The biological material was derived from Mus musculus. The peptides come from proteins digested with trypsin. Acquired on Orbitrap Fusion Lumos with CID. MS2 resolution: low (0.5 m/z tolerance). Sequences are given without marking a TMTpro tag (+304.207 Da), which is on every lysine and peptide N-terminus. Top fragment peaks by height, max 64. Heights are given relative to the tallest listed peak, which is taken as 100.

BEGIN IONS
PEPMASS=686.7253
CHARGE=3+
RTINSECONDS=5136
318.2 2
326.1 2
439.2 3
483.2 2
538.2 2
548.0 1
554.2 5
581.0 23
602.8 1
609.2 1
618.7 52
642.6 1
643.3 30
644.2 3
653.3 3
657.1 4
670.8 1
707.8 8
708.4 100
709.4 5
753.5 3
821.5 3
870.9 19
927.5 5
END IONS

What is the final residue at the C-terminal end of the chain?
A, alanine.

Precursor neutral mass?
2057.154 Da = 3 × (m/z − 1.00728).

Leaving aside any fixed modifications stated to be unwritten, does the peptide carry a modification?
No.

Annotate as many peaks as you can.
318.2	y3
538.2	y7^2
643.3	y6
644.2	y6 13C
653.3	y9^2
708.4	b7^2
821.5	b9^2
870.9	b10^2
927.5	b11^2

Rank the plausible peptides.
TFTVTEKPEVIDA
How sure: confident, 99%
Not ruled out: n/a